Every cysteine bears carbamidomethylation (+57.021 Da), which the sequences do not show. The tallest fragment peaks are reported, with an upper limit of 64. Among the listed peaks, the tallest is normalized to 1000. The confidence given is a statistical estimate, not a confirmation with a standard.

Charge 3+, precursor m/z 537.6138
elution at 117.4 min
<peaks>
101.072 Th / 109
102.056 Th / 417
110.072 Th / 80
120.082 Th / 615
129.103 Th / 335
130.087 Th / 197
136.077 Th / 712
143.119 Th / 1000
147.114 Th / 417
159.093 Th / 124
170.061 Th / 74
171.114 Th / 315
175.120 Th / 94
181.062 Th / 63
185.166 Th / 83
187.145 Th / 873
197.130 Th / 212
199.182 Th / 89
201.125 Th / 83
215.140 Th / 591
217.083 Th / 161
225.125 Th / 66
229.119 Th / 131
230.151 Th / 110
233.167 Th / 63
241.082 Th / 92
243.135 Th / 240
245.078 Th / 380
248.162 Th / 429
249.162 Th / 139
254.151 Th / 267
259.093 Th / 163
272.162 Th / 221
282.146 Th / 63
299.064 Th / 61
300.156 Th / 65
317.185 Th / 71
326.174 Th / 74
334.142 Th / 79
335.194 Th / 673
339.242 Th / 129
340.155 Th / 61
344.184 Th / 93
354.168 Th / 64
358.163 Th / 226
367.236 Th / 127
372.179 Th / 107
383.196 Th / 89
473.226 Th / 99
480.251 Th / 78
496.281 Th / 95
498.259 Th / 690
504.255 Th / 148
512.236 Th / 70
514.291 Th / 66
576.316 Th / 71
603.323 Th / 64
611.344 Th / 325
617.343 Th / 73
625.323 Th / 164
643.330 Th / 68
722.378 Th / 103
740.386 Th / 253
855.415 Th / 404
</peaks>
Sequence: GLTLEEIDELYSTK (very strong, 99%)
Modified residues: none | Error: +6.8 ppm | Matched intensity: 82% | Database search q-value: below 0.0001 | Observed mass: 1609.820 Da | Order not fixed by the main ion series: G1-L2, L4-E5
Annotation: immonium E = 102.056 | y1-18 = 129.103 | y1-17 = 130.087 | immonium Y = 136.077 | a2 = 143.119 | y1 = 147.114 | b2 = 171.114 | internal LT-28 = 187.145 | internal LT-18 = 197.130 | internal ID-28 = 201.125 | internal LT = 215.140 | internal DE-28 = 217.083 | internal LE-18 = 225.125 | internal ID = 229.119 | y2-18 = 230.151 | internal EE-18 = 241.082 | internal LE = 243.135 | internal DE = 245.078 | y2 = 248.162 | b3-18 = 254.151 | internal EE = 259.093 | b3 = 272.162 | y3-18 = 317.185 | internal TLE-18 = 326.174 | y3 = 335.194 | internal EID-18 = 340.155 | internal TLE = 344.184 | internal LEE-18 = 354.168 | internal EID = 358.163 | b4-18 = 367.236 | internal LEE = 372.179 | internal TLEE = 473.226 | y4-18 = 480.251 | b5-18 = 496.281 | y4 = 498.259 | b5 = 514.291 | y5 = 611.344 | b6-18 = 625.323 | b6 = 643.330 | y6-18 = 722.378 | y6 = 740.386 | y7 = 855.415

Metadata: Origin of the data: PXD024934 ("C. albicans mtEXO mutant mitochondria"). Sample source (organism): Candida albicans. Digested with trypsin. Tandem mass spectra were obtained on LTQ Orbitrap Elite by means of HCD fragmentation.